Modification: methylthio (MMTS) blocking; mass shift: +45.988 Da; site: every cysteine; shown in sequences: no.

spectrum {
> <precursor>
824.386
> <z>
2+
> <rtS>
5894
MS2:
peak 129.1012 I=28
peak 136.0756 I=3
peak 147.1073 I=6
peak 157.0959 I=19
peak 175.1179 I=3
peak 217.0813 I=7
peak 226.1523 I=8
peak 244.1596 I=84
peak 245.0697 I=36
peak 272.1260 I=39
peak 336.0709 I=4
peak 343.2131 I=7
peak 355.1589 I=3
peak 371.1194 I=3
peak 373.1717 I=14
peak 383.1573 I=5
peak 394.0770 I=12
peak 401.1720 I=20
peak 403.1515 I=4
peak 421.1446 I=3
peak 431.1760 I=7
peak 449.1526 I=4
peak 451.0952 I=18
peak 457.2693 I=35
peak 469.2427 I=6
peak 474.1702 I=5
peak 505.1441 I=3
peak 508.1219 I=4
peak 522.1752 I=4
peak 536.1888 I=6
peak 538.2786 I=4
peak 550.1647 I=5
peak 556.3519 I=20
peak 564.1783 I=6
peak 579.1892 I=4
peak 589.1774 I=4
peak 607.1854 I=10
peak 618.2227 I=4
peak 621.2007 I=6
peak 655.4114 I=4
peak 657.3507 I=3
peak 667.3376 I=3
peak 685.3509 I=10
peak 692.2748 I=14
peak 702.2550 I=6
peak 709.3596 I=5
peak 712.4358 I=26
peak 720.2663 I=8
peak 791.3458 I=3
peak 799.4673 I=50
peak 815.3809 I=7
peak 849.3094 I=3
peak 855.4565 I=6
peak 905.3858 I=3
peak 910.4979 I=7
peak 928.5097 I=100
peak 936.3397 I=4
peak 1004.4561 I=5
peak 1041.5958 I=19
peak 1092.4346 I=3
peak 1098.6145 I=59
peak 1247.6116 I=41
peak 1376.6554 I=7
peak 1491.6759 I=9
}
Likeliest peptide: GVDECGIESGVVGGVPK
Match probability: 99%
Modifications: only the fixed ones | Elemental formula: C68H114N18O25S2 | Calculated monoisotopic mass: 1646.7644 Da | Share of listed intensity explained: 71% | Backbone bonds with an ion: 11 of 16 | Observed mass: 1646.757 Da
Annotation: 457.27 = y_5; 556.35 = y_6; 655.41 = y_7; 712.44 = y_8; 799.47 = y_9; 928.51 = y_10; 1041.60 = y_11; 1098.61 = y_12; 1247.61 = y_13; 1376.66 = y_14; 1491.68 = y_15; 157.10 = b_2; 272.13 = b_3; 401.17 = b_4; 550.16 = b_5; 607.19 = b_6; 720.27 = b_7; 849.31 = b_8; 936.34 = b_9; 1092.43 = b_11; 910.50 = y_10-H2O; 383.16 = b_4-H2O; 589.18 = b_6-H2O; 702.26 = b_7-H2O; 129.10 = a_2; 373.17 = a_4; 579.19 = a_6; 692.27 = a_7; 815.38 = prec-H2O^2; 217.08 = internal-ES; 336.07 = internal-ECG; 394.08 = internal-DEC; 449.15 = internal-ECGI; 451.10 = internal-DECG

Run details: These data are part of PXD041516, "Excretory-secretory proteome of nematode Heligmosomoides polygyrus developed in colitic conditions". Taxon: Heligmosomoides polygyrus bakeri. The sample: material: excretory-secretory products; time: L4 stage (6 days post infection). Digested with trypsin. Measured on LTQ Orbitrap Elite.